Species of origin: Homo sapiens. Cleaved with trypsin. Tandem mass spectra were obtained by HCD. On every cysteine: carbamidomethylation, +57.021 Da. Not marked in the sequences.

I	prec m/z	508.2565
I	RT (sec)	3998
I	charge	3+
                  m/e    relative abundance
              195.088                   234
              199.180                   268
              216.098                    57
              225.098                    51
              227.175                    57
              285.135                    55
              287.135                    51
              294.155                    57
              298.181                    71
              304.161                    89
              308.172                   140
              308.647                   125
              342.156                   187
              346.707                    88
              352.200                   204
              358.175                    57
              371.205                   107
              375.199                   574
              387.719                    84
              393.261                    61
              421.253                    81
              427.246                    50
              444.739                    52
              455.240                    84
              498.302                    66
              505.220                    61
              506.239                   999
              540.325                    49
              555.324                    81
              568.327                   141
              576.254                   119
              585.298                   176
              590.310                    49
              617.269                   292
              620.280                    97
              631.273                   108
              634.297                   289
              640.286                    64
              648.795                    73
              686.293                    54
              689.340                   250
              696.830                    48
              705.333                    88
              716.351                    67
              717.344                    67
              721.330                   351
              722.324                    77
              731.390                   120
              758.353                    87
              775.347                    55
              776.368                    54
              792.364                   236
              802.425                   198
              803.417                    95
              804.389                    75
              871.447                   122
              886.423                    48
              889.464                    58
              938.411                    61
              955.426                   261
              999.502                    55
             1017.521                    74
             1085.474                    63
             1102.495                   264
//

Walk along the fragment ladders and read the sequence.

Precursor m/z 508.2565, charge 3+, neutral mass 1521.748 Da.

y ladder as read from the C-terminus, with water plus a proton (19.018) as the base:
y2 304.161: +285.143 = a mass that would fit E + R, or V + W
y3 375.199: +71.038 = A
y4 506.239: +131.040 = M
y5 634.297: +128.058 = Q
y6 721.330: +87.033 = S
y7 792.364: +71.034 = A
y8 955.426: +163.062 = Y
y9 1102.495: +147.069 = F
MH+ - last y ion: 420.26 = a gap, left open

Start at 1.007 (a proton) and follow the b series from the N-terminus:
b2 227.175: +226.168 = maybe L/I + L/I
b4 421.253: +194.078 = a mass that would fit G + H
b5 568.327: +147.074 = F
b6 731.390: +163.063 = Y
b7 802.425: +71.035 = A
b8 889.464: +87.039 = S
b9 1017.521: +128.057 = Q

Sequence with mass gaps: <gap 226.168><gap 194.078>FYASQMA<gap 285.143>.

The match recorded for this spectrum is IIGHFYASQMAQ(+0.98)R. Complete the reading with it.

226.168 Da is II, whose residues add up to 226.168.
194.078 Da is GH, whose residues add up to 194.080.
285.143 Da is Q(+0.98)R, whose residues add up to 285.144.
Calculated mass 1521.740 Da; observed 1521.748 Da.

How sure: confident, 99%
Fragment matches:
internal GH	195.09
a2	199.18
internal SQ	216.10
b2	227.18
internal HF	285.14
y2-NH3	287.14
y2	304.16
internal IGH	308.17
internal GHF	342.16
y3-NH3	358.18
y3	375.20
a4	393.26
b4	421.25
internal IGHF	455.24
internal GHFY	505.22
y4	506.24
b5	568.33
y5-NH3	617.27
y10++	620.28
y5	634.30
y11-NH3++	640.29
y11++	648.80
y12-NH3++	696.83
y12++	705.33
y6	721.33
b6	731.39
y7-NH3	775.35
y7	792.36
b7	802.43
b8-H2O	871.45
b8	889.46
y8-NH3	938.41
y8	955.43
b9-H2O	999.50
b9	1017.52
y9-NH3	1085.47
y9	1102.50